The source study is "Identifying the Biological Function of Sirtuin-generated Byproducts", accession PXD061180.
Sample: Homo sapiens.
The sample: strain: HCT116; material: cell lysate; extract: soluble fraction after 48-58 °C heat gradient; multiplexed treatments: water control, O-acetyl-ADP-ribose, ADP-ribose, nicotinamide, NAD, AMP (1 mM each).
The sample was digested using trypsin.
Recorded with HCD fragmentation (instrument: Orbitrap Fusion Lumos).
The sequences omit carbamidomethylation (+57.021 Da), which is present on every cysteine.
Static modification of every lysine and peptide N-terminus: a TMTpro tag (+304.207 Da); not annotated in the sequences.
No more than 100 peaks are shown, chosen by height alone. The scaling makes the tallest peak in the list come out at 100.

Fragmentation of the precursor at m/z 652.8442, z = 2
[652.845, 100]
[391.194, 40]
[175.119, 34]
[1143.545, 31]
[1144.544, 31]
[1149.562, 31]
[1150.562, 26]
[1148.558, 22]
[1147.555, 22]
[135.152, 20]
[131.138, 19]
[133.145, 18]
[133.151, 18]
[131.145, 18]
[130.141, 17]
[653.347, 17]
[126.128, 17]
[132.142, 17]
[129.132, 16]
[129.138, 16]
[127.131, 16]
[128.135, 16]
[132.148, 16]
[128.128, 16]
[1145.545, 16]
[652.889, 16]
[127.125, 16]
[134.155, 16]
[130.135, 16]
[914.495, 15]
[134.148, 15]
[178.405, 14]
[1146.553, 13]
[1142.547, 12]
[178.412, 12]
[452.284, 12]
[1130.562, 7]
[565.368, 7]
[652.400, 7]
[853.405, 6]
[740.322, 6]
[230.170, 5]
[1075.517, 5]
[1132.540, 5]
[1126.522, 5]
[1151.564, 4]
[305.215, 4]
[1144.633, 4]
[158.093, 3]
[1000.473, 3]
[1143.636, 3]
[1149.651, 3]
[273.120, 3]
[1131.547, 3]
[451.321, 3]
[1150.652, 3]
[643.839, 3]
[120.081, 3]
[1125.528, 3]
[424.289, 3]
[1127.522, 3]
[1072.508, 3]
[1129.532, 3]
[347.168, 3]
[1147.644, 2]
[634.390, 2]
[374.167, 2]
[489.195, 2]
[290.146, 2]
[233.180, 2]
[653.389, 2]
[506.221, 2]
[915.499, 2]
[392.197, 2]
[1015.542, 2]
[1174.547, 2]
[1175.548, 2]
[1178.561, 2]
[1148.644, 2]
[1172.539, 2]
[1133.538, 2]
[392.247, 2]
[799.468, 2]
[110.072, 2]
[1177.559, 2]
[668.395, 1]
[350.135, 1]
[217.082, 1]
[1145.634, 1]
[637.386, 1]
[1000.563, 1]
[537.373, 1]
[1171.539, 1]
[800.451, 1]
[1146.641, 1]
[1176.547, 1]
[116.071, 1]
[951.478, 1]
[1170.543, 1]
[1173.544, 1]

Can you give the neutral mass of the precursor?
1303.674 Da, from (m/z − 1.00728) × 2.

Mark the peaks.
p++: 652.845
y3: 391.194
y1: 175.119
reporter ion: 135.152
reporter ion: 131.138
reporter ion: 133.145
reporter ion: 133.151
reporter ion: 131.145
reporter ion: 130.141
p++ isotope: 653.347
reporter ion: 126.128
reporter ion: 132.142
reporter ion: 129.132
reporter ion: 129.138
reporter ion: 127.131
reporter ion: 128.135
reporter ion: 132.148
reporter ion: 128.128
reporter ion: 127.125
reporter ion: 134.155
reporter ion: 130.135
b5: 914.495
reporter ion: 134.148
b1: 452.284
b7: 1130.562
b2: 565.368
y7: 853.405
y6: 740.322
intact tag: 305.215
y1-NH3: 158.093
y2-NH3: 273.120
p-H2O++: 643.839
imm F: 120.081
a1: 424.289
b3-H2O: 634.390
y3-NH3: 374.167
y4-NH3: 489.195
y2: 290.146
y4: 506.221
b5 isotope: 915.499
y3 isotope: 392.197
b6: 1015.542
b4: 799.468
SFD internal: 350.135
a2: 537.373

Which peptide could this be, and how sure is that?
FISFDTDR
Confidence in the match: almost certain

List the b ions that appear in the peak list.
b1, b2, b4, b5, b6 and b7.

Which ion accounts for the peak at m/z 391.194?
m/z 391.194 is labelled y3, which refers to the last 3 residues (TDR), charge 1+.

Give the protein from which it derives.
Sorcin (SRI, P30626), residues 109 to 116.

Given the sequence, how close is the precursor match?
We calculate m/z 652.8439, so the error is +0.4 ppm.